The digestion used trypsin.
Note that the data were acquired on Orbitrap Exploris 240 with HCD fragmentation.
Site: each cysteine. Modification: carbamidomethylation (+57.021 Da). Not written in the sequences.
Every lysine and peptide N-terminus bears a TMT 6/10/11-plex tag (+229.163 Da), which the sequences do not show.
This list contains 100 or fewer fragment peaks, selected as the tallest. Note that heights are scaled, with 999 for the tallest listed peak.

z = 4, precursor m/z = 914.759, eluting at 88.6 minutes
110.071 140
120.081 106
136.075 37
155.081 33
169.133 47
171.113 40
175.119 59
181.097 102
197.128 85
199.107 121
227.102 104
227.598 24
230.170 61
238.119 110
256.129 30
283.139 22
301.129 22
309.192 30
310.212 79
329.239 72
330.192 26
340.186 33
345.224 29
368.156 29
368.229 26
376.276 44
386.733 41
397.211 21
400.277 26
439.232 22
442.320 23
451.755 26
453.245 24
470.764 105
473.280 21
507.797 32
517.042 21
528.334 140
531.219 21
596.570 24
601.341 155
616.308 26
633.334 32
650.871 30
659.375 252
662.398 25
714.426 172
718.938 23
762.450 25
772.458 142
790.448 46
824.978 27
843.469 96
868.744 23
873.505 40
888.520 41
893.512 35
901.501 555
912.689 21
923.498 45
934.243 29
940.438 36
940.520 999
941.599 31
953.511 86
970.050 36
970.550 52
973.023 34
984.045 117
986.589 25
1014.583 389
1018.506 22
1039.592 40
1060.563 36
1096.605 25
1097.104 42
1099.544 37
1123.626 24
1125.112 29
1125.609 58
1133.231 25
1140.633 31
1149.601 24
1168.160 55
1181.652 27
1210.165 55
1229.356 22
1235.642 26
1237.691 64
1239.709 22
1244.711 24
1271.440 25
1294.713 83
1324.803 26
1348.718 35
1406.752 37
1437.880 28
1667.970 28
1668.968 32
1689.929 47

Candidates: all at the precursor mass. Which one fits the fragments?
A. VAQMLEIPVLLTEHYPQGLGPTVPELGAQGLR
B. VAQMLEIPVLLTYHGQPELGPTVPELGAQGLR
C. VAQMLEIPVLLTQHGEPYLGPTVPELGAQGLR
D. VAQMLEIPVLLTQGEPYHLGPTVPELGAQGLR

A.

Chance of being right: 99%
Ion assignments: 110.071 [Imm-H], 136.075 [Imm-Y], 155.081 [int. GP], 169.133 [int. PV-CO], 171.113 [int. GL], 175.119 [y1], 181.097 [int. PT-H2O], 197.128 [int. PV], 199.107 [int. PT], 227.102 [int. PE], 230.170 [cleaved tag], 238.119 [int. GPT-H2O], 256.129 [int. GPT], 283.139 [int. PQG], 301.129 [int. HY], 310.212 [int. IPV], 329.239 [b1], 340.186 [int. EIP], 345.224 [y3], 368.156 [int. TEH], 397.211 [int. PELG], 400.277 [b2], 453.245 [int. PQGLG], 470.764 [y9++], 473.280 [y4], 528.334 [b3], 531.219 [int. TEHY], 601.341 [y6], 659.375 [b4], 714.426 [y7], 772.458 [b5], 843.469 [y8], 873.505 [a6], 893.512 [b14-H2O++], 901.501 [b6], 923.498 [y9-NH3], 940.520 [y9], 984.045 [b15++], 986.589 [a7], 1014.583 [b7], 1039.592 [y10], 1096.605 [b17++], 1097.104 [b17++ iso1], 1125.112 [b18++], 1125.609 [b18++ iso1], 1140.633 [y11], 1181.652 [b19++], 1210.165 [b20++], 1237.691 [y12], 1294.713 [y13], 1689.929 [y17]